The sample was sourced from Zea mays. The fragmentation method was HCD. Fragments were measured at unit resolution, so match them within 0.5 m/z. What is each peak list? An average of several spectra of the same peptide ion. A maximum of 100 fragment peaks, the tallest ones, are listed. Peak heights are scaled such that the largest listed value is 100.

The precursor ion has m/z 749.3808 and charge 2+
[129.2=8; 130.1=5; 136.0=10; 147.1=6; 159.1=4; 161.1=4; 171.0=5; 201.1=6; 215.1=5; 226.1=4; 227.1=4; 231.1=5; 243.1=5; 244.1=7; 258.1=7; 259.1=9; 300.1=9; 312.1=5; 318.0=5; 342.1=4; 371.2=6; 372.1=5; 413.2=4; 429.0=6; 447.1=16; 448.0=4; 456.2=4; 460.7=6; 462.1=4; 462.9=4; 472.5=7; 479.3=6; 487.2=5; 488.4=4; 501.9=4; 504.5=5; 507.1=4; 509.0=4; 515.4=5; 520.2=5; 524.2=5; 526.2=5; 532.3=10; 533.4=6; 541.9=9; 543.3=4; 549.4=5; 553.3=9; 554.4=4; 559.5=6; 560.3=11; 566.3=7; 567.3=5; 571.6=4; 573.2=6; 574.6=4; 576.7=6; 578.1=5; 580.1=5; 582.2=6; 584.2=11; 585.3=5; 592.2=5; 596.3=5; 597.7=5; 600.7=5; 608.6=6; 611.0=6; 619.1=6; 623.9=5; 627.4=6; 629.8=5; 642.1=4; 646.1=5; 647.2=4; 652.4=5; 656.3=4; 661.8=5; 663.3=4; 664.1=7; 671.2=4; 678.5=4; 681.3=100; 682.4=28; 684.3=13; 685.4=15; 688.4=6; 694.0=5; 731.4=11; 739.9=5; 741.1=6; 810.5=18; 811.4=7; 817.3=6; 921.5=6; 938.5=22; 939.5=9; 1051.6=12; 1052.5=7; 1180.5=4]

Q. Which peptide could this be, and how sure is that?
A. STEELQEPPSRPK (99%)

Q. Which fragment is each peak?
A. 147.1 y1 | 161.1 a2 | 171.0 b2-H2O | 226.1 y2-H2O | 227.1 y2-NH3 | 244.1 y2 | 300.1 b3-H2O | 429.0 b4-H2O | 447.1 b4 | 448.0 b4+i | 487.2 y4 | 532.3 a5 | 560.3 b5 | 566.3 y5-H2O | 584.2 y5 | 585.3 y5+i | 663.3 y6-H2O | 681.3 y6 | 682.4 y6+i | 688.4 b6 | 810.5 y7 | 811.4 y7+i | 817.3 b7 | 938.5 y8 | 939.5 y8+i | 1051.6 y9 | 1052.5 y9+i | 1180.5 y10

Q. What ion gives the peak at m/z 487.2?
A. The ion y4 gives the peak at m/z 487.2; it corresponds to the last 4 residues (SRPK), charge 1+.